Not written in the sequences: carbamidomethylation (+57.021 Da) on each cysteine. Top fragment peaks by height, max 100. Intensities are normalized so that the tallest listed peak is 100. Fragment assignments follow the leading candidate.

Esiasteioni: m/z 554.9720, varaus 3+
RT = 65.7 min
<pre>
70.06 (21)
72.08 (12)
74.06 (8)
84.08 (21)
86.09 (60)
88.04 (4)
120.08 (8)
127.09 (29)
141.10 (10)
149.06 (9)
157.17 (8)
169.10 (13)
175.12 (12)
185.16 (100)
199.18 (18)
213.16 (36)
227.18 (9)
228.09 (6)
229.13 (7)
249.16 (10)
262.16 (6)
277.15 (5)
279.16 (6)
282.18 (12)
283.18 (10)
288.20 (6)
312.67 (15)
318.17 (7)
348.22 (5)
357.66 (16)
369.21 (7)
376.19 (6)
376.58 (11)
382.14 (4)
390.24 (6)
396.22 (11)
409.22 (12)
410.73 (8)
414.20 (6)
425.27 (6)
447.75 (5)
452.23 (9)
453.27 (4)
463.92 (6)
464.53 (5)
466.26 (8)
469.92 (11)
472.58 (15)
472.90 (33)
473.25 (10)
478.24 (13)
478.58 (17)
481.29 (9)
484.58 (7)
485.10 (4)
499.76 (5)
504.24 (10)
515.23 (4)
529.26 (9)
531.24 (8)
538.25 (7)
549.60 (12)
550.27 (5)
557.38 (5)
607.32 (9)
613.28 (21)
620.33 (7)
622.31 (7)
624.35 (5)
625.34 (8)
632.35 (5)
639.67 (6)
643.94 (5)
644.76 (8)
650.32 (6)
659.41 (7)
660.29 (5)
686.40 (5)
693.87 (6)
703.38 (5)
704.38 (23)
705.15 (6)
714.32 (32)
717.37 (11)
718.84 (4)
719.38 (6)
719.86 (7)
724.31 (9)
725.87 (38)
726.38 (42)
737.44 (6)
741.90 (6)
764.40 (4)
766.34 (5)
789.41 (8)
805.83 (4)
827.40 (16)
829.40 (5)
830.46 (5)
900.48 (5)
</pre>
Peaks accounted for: y1 +R = 175.12 | y3 +SF = 409.22 | y5 +GM(+15.99) = 613.28 | y6 +T = 714.32 | y6^2 = 357.66 | y7 +L = 827.40 | y7^2 = 414.20 | y8^2 +K(+43.01) = 499.76 | y13^2 = 725.87 | b2 +VL = 213.16 | y4-18 = 538.25 | y6-64 = 650.32 | y13-64^2 = 693.87 | y13-17^2 = 717.37 | a2 = 185.16 | int(LPA) = 282.18 | int(M(+15.99)SF) = 382.14 | imm. P = 70.06 | imm. V = 72.08 | imm. T = 74.06 | imm. L/I = 86.09 | y13^2 isotope = 726.38
Sequence: VLPALNGK(+43.01)LTGM(+15.99)SFR
Confidence: 85%
Could also be: none
Mods: carbamylation on K8 and oxidation on M12; Theoretical neutral mass: 1661.8923 Da; Precursor error: +1.1 ppm; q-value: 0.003; Order not fixed by the main ion series: V1-L2, P3-G7, G11-M12, S13-F14

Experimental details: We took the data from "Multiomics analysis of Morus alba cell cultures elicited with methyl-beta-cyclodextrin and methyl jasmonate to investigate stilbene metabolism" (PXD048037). The sample under study is from Morus alba. Recorded for this sample: material: suspension culture cells; extract: total protein, phenol extraction, tryptic digest. Protease for the digest: trypsin. Mass spectrometer: 6550 iFunnel Q-TOF LC/MS. Fragmentation method: CID.